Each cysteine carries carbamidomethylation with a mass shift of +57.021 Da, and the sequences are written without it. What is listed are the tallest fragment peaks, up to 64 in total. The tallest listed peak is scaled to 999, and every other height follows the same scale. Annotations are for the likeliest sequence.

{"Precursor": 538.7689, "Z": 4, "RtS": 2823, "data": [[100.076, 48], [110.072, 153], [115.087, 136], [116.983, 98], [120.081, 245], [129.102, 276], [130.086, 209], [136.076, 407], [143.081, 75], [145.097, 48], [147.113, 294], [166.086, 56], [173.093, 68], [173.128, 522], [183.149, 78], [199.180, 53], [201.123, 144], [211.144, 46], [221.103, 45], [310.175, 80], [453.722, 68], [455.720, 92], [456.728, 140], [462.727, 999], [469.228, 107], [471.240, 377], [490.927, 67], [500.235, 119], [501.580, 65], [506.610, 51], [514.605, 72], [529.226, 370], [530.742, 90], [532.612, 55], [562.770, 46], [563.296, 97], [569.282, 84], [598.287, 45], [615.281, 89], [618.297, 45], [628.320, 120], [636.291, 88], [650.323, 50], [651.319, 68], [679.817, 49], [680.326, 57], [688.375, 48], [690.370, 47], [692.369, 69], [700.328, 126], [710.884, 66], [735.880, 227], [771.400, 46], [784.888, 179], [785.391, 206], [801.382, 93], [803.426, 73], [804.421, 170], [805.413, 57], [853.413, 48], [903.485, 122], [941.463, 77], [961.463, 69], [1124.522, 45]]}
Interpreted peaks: a2 (173.128), immonium Y (136.076), y1 (147.113), y1-H2O (129.102), y1-NH3 (130.086), y13^2 iso1 (785.391), y13^2 (784.888), immonium H (110.072), b2 (201.123), y14^3 (569.282), y8 (961.463), y16^3 (651.319), y11^2 (679.817), y5 (688.375), y14^2 (853.413), y9^2 (562.770), y9 (1124.522), y10^2 (598.287), y15^3 (618.297)
Best hit: SLVM(ox)HPIYAYGSEEQRQK, 0.99
Molecular formula: C94H146N26O30S | Calculated mass: 2151.0419 Da | Mass error: +2.1 ppm | Cleavages seen: 10 of 17 | Organism: Homo sapiens | Order not shown by the fragments: S1-L2, P6-I7, G11-E13, E14-Q17

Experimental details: The sample originates from Homo sapiens. Peptide fragmentation: HCD.